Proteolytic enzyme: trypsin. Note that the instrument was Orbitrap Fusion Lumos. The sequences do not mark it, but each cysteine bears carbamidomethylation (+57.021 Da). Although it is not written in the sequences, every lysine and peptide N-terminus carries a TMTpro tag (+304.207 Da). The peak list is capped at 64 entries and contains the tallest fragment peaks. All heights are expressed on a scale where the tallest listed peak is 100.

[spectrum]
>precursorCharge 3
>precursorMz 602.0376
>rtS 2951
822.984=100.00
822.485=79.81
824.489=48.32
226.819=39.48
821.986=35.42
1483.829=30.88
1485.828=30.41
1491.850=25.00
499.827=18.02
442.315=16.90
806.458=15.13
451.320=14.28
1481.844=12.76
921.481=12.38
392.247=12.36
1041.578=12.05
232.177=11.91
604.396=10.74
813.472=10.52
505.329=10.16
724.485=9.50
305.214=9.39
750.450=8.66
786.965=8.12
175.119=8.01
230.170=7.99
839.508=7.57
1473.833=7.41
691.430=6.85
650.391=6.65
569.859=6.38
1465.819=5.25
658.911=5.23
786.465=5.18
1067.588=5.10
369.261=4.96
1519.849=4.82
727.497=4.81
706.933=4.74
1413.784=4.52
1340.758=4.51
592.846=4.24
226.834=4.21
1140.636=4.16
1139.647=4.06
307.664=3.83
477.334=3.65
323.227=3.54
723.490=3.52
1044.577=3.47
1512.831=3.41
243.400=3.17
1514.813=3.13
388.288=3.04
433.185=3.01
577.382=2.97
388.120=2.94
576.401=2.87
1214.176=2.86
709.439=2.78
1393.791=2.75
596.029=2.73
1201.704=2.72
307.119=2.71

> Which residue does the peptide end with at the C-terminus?
K (lysine).

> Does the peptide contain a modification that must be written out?
No.

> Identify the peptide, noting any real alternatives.
SLVSDDKK (prob. 99%)

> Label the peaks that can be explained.
y_3++ 499.827, y_2++ 442.315, b_5 806.458, y_1 451.320, b_6 921.481, b_1 392.247, b_3 604.396, b_2 505.329, intact tag 305.214, b_4 691.430, y_6++ 650.391, y_7++ 706.933, a_2 477.334, a_3 576.401, parent-H2O+++ 596.029

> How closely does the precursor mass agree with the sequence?
The error is -0.8 ppm relative to the theoretical m/z of 602.0381.

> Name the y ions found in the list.
y1, y2, y3, y6 and y7.